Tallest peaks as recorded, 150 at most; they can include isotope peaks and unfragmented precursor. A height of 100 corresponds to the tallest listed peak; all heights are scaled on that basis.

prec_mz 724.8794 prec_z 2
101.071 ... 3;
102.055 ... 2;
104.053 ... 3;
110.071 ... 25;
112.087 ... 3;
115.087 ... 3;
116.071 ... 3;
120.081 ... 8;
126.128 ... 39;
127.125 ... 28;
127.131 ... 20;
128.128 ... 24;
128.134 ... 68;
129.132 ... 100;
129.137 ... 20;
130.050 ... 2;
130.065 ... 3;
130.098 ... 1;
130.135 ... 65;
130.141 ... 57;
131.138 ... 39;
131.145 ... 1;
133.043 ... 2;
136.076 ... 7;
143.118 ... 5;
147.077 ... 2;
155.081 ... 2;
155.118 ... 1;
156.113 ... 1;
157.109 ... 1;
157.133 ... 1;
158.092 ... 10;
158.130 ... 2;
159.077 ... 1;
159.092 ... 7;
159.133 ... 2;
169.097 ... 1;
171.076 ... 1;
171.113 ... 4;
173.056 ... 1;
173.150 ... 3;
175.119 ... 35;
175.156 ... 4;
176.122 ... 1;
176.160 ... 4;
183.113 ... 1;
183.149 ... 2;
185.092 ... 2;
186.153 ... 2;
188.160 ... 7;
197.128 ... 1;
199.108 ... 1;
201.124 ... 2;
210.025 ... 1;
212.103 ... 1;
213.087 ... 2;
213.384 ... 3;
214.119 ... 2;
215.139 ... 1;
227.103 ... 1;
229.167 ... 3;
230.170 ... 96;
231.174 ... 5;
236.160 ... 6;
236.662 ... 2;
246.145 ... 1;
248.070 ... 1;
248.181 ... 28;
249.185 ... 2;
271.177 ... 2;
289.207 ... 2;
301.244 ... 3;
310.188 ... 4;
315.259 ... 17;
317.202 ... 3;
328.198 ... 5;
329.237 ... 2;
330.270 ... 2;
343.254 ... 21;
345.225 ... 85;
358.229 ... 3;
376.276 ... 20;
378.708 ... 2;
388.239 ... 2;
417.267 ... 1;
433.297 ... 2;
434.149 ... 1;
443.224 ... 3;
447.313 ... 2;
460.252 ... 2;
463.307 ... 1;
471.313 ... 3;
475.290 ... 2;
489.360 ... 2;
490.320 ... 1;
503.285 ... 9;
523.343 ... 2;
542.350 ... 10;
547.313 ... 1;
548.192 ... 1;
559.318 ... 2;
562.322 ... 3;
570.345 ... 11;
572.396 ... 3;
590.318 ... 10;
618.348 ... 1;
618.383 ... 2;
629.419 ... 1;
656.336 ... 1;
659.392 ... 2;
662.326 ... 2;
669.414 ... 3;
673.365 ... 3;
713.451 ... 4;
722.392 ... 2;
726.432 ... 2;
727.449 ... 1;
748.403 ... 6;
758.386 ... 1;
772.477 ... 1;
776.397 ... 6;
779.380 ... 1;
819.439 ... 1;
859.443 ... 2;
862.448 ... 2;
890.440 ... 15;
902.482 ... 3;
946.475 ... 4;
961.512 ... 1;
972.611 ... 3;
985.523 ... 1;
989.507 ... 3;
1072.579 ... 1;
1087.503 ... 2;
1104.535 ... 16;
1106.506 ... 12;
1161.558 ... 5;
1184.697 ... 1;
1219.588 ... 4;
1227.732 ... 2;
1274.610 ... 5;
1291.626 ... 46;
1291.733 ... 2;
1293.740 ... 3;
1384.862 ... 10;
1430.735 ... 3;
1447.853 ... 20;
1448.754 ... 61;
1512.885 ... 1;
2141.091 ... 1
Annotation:
m/z 112.087: immonium R-NH3
m/z 126.128: tag reporter
m/z 127.125: tag reporter
m/z 127.131: tag reporter
m/z 128.128: tag reporter
m/z 128.134: tag reporter
m/z 129.132: tag reporter
m/z 129.137: tag reporter
m/z 130.135: tag reporter
m/z 130.141: tag reporter
m/z 131.138: tag reporter
m/z 131.145: tag reporter
m/z 133.043: immonium C(cam)
m/z 157.109: y1-H2O
m/z 158.092: y1-NH3
m/z 159.092: immonium W
m/z 175.119: y1
m/z 176.122: y1 13C
m/z 230.170: cleaved tag
m/z 231.174: cleaved tag 13C
m/z 271.177: y2-NH3
m/z 315.259: a1
m/z 328.198: y3-NH3
m/z 343.254: b1
m/z 345.225: y3
m/z 434.149: internal C[+57.0215]SW
m/z 443.224: y4-NH3
m/z 460.252: y4
m/z 475.290: a2
m/z 503.285: b2
m/z 548.192: internal C[+57.0215]SWN
m/z 559.318: y5
m/z 562.322: a3
m/z 590.318: b3
m/z 656.336: y6-NH3
m/z 673.365: y6
m/z 748.403: a4
m/z 758.386: b4-H2O
m/z 776.397: b4
m/z 859.443: y7
m/z 862.448: a5
m/z 890.440: b5
m/z 946.475: y8
m/z 961.512: a6
m/z 989.507: b6
m/z 1087.503: b7-NH3
m/z 1104.535: b7
m/z 1106.506: y9
m/z 1161.558: b8
m/z 1448.754: p
Leading candidate: [+229.1629]-IC[+57.0215]SWNVDGLR [99%]
Modifications: a TMT 6/10/11-plex tag on the N-terminus and carbamidomethylation on C2
Precursor error: -0.2 ppm
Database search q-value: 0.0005
Source protein: DNA repair nuclease/redox regulator APEX1 (APEX1, P27695)
Location: 64-73
Taxon: Homo sapiens
Order not shown by the fragments: none

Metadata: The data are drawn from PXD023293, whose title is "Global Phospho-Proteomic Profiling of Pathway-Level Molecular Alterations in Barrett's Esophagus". Species: Homo sapiens. Experimental condition: material: esophageal biopsy; multiplexed: Barrett's esophagus, paired adjacent normal and non-Barrett's control biopsies. The protease here was trypsin. Note that the instrument was Q Exactive HF-X. Fragments with a clear isotope pattern were recalculated as singly charged ions.